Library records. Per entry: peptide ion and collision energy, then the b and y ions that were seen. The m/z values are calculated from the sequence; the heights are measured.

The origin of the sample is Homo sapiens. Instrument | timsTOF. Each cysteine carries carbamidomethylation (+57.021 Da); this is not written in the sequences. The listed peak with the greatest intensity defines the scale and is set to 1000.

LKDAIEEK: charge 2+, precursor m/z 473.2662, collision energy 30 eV
> 357.21 = 443 b3
> 405.20 = 679 y3
> 518.28 = 607 y4
> 589.32 = 443 y5
> 704.35 = 707 y6
> 832.44 = 1000 y7

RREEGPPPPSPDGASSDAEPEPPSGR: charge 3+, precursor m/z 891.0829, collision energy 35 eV
> 513.28 = 647 y5
> 658.32 = 541 b12++
> 739.37 = 294 y7
> 939.45 = 541 y9
> 966.94 = 129 b19++
> 1079.99 = 506 b21++
> 1228.54 = 1000 y12
> 1356.60 = 259 y14

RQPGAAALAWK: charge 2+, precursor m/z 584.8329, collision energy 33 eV
> 333.19 = 447 y2
> 404.23 = 509 y3
> 517.31 = 329 y4
> 581.32 = 267 b6
> 588.35 = 317 y5
> 652.35 = 1000 b7
> 659.39 = 298 y6
> 765.44 = 826 b8
> 836.47 = 770 b9
> 1022.55 = 696 b10

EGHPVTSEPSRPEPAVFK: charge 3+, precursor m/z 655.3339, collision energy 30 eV
> 324.13 = 500 b3
> 421.18 = 550 b4
> 561.34 = 810 y5
> 564.31 = 710 y10++
> 722.88 = 1000 y13++
> 820.94 = 710 y15++
> 909.44 = 790 b17++
> 1343.70 = 360 y12

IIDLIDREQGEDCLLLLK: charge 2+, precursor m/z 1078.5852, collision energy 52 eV
> 373.28 = 782 y3
> 455.29 = 345 b4
> 486.36 = 747 y4
> 874.51 = 1000 y7
> 968.54 = 586 b8
> 1096.60 = 529 b9

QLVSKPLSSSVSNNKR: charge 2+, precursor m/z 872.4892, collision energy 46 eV
> 341.22 = 973 b3
> 556.35 = 527 b5
> 717.40 = 351 y6
> 766.48 = 1000 b7
> 891.46 = 797 y8
> 978.50 = 432 y9
> 1188.63 = 338 y11

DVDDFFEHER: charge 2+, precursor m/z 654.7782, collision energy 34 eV
> 304.16 = 381 y2
> 330.13 = 1000 b3
> 441.22 = 543 y3
> 445.16 = 333 b4
> 570.26 = 419 y4
> 717.33 = 781 y5
> 864.40 = 686 y6
> 868.34 = 562 b7
> 979.43 = 895 y7
> 1094.45 = 333 y8
> 1134.44 = 600 b9

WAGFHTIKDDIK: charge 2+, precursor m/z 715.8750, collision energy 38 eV
> 315.15 = 1000 b3
> 375.22 = 622 y3
> 490.25 = 134 y4
> 599.27 = 537 b5
> 618.35 = 927 y5
> 731.43 = 634 y6
> 969.54 = 110 y8
> 1116.60 = 732 y9
> 1171.55 = 427 b10
> 1244.66 = 524 y11

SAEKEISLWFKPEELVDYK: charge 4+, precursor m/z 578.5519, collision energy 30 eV
> 310.18 = 867 y2
> 425.20 = 611 y3
> 496.75 = 531 y8++
> 524.27 = 416 y4
> 560.80 = 912 y9++
> 660.35 = 1000 b11++
> 727.37 = 345 y11++
> 745.37 = 434 b7
> 766.40 = 354 y6
> 858.46 = 274 b8
> 992.49 = 504 y8
> 1267.66 = 407 y10

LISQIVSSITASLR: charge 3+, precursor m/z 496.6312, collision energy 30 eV
> 175.12 = 146 y1
> 375.24 = 188 y3
> 442.27 = 252 b4
> 446.27 = 282 y4
> 547.32 = 1000 y5
> 555.35 = 282 b5
> 654.42 = 74 b6
> 660.40 = 265 y6
> 741.45 = 100 b7
> 747.44 = 124 y7
> 828.48 = 184 b8
> 834.47 = 325 y8
> 933.54 = 174 y9

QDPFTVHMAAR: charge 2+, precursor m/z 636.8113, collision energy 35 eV
> 244.09 = 676 b2
> 317.19 = 921 y3
> 448.23 = 604 y4
> 488.21 = 446 b4
> 585.29 = 1000 y5
> 589.26 = 446 b5
> 684.36 = 597 y6
> 785.41 = 633 y7
> 932.48 = 561 y8
> 1029.53 = 540 y9

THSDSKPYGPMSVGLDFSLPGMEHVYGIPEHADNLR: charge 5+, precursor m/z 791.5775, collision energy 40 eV
> 326.15 = 369 b3
> 363.19 = 502 y6++
> 402.25 = 276 y3
> 441.17 = 665 b4
> 476.24 = 798 y8++
> 487.22 = 616 b9++
> 517.27 = 478 y4
> 528.20 = 414 b5
> 532.78 = 345 y9++
> 561.29 = 389 y10++
> 588.31 = 271 y5
> 601.27 = 315 b11++
> 642.82 = 360 y11++
> 644.78 = 236 b12++
> 656.30 = 310 b6
> 692.35 = 355 y12++
> 694.32 = 271 b13++
> 722.83 = 365 b14++
> 725.37 = 655 y6
> 760.88 = 305 y13++
> 779.37 = 562 b15++
> 836.89 = 517 b16++
> 854.41 = 236 y7
> 890.93 = 414 y15++
> 910.42 = 409 b17++
> 916.42 = 384 b8
> 919.44 = 251 y16++
> 951.46 = 670 y8
> 953.94 = 330 b18++
> 967.96 = 1000 y17++
> 973.44 = 236 b9
> 1010.48 = 379 b19++
> 1024.50 = 232 y18++
> 1064.55 = 227 y9
> 1068.02 = 266 y19++
> 1087.51 = 458 b21++
> 1121.57 = 291 y10
> 1201.53 = 291 b11
> 1284.63 = 128 y11
> 1383.70 = 246 y12